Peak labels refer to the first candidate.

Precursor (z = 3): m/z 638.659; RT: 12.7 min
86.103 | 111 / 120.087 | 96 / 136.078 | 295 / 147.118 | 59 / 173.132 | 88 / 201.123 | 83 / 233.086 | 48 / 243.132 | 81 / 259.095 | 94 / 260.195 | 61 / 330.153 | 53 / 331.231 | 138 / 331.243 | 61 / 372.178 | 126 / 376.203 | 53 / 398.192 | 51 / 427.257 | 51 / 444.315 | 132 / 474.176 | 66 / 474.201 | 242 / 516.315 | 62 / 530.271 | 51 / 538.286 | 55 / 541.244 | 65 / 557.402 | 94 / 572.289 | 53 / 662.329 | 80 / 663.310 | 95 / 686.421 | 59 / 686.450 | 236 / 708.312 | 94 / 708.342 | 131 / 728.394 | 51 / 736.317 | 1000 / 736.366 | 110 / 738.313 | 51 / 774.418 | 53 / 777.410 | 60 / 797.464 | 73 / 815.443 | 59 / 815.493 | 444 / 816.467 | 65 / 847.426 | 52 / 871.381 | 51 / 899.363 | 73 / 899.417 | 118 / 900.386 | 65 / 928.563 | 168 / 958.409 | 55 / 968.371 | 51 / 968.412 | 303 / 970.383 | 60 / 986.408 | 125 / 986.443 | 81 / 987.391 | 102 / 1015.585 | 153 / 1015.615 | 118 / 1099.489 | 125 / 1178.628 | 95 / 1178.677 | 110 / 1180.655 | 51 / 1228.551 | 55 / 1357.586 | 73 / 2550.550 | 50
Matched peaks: y2 +LK (260.195), y3 +A (331.231), y4 +I (444.315), y5 +L (557.402), y6 +E (686.450), y7 +E (815.493), y8 +I (928.563), y9 +S (1015.615), y10 +Y (1178.677), b4 (474.201), b6 +YV (736.317), b8 +YS (986.408), b9 +I (1099.489), b10 +E (1228.551), b11 +E (1357.586), y7-H2O (797.464), b8-H2O (968.412), b9-H2O 2+ (541.244), internal-SI (201.123), internal-IE (243.132), internal-IEE (372.178), internal-ELIA (427.257), immonium Y (136.078)
Plausible peptides:
- DRSDYVYSIEELIALK (confidence 99%)
Molecular formula: C86H136N20O29 | Intensity explained: 59% | Cleavages seen: 10 of 15 | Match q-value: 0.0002 | Measured neutral mass: 1912.955 Da | Stretches of unproven order: D1-D4, Y5-V6, L15-K16

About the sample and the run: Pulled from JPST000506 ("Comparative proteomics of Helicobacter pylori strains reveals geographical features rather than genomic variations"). The sample: organism: Helicobacter pylori. Proteins were digested with trypsin.